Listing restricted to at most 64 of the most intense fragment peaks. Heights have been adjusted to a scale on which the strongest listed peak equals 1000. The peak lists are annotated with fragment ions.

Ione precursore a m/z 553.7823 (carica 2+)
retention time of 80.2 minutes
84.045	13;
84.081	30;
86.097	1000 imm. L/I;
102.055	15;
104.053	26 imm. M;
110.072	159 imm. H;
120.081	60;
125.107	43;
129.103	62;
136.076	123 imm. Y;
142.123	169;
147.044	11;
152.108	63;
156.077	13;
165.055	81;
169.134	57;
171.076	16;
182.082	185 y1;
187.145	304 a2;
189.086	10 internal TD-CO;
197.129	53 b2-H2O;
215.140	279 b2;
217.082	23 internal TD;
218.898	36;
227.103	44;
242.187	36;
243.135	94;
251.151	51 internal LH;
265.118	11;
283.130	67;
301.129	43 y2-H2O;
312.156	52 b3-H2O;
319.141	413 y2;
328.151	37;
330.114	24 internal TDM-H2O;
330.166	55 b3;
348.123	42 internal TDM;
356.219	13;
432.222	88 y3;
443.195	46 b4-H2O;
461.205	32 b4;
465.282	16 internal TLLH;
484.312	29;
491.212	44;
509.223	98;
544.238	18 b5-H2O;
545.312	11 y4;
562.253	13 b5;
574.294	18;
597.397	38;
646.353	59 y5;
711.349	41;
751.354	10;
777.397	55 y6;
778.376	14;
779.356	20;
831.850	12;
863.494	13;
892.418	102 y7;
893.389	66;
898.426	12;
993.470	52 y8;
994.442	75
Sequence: LTDMTLLHY
Assignment confidence: 0.99
Modifications: none | Chemical formula: C50H79N11O15S | Mass error: +2.0 ppm | Measured neutral mass: 1105.550 Da | Order not shown by the fragments: none
Probably co-isolated: LEIKIPETY [z=2] - 243.135 = b2; 283.130 = y2; 356.219 = b3; 484.312 = b4; 509.223 = y4; 597.397 = b5

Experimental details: The sample material stems from Homo sapiens. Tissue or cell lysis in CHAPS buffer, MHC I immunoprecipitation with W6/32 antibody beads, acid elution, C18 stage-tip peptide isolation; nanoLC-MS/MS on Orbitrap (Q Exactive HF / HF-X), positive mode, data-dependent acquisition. Conditions of this sample: extract: MHC class I immunoprecipitated peptides. Prep note: protease digestion skipped.